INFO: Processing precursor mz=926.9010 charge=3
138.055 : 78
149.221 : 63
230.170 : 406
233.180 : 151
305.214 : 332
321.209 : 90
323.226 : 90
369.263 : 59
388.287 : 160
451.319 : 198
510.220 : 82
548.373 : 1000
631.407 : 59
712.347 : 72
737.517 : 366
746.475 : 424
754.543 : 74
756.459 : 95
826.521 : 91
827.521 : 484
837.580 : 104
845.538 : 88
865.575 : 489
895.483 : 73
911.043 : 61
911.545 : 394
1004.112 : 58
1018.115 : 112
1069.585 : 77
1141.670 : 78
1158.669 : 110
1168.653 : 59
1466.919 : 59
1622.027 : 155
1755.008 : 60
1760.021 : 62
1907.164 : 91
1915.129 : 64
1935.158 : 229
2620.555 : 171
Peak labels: y1 +K[TMTpro] = 451.319 | y2 +P = 548.373 | y4 +PT = 746.475 | y5 +V = 845.538 | y8 +PSE = 1158.669 | b1 +[TMTpro]-K[TMTpro] = 737.517 | b1++ = 369.263 | b2 +Q = 865.575 | y3-H2O = 631.407 | a2 = 837.580 | int PPK[TMTpro]E = 756.459 | cleaved tag = 305.214
Proposed sequence: [TMTpro]-K[TMTpro]QPPK[TMTpro]EPSEVPTPK[TMTpro] (confidence 0.99)
Mods: a TMTpro tag on the N-terminus, a TMTpro tag on K1, a TMTpro tag on K5 and a TMTpro tag on K14 | Chemical formula: C102[13C]28H216N22[15N]8O34 | Monoisotopic mass: 2777.6797 Da | Mass error: +0.5 ppm | Measured neutral mass: 2777.681 Da | Residues whose order the peaks leave open: P3-E6, P7-E9, P11-T12

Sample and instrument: The material is from Mus musculus. Experimental condition: strain: C57BL/6J; genotype: wild type; mixed in run: ages 6, 15, 24 and 30 months. The protein sample was treated with trypsin for digestion. Analysis was carried out on Orbitrap Fusion Lumos.